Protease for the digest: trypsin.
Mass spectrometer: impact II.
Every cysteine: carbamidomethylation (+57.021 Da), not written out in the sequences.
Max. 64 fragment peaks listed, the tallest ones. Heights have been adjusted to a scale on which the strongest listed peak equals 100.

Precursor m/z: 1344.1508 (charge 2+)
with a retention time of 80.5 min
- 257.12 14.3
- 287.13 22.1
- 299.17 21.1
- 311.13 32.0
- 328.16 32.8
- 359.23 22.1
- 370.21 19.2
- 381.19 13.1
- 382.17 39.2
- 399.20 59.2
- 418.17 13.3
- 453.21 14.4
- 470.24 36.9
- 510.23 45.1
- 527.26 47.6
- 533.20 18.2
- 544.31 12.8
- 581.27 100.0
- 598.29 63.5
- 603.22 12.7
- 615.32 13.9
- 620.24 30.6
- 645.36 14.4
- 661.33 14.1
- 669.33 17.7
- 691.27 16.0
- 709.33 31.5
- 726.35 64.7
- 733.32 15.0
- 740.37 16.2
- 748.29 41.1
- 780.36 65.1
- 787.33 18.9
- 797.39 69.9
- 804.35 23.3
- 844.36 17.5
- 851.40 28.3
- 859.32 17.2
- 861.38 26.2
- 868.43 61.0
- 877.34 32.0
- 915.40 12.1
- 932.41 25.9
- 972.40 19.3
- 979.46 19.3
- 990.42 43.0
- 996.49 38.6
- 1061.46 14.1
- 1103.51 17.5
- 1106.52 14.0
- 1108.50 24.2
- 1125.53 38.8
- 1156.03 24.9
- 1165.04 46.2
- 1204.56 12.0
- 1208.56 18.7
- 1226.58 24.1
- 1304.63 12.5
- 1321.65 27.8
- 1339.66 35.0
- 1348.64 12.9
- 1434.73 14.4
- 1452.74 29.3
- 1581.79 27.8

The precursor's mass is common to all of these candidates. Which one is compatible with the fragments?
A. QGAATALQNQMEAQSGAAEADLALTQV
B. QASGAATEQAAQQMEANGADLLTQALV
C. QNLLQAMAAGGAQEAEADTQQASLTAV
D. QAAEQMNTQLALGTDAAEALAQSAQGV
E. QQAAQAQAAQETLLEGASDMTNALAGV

It's E: QQAAQAQAAQETLLEGASDMTNALAGV.

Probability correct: 99%
Annotated peaks:
581.27  b6-NH3
797.39  b8
780.36  b8-NH3
726.35  b7
598.29  b6
868.43  b9
399.20  b4
527.26  b5
510.23  b5-NH3
382.17  b4-NH3
1125.53  b11
996.49  b10
1339.66  b13
328.16  b3
311.13  b3-NH3
709.33  b7-NH3
1452.74  b14
851.40  b9-NH3
1321.65  b13-H2O
1581.79  b15
1108.50  b11-NH3
1226.58  b12
359.23  y4
287.13  internal TNA
979.46  b10-NH3
370.21  internal NALA
1208.56  b12-H2O
1434.73  b14-H2O
645.36  y7
257.12  b2
1106.52  y12
418.17  internal MTNA
381.19  b4-H2O
1348.64  y14
544.31  y6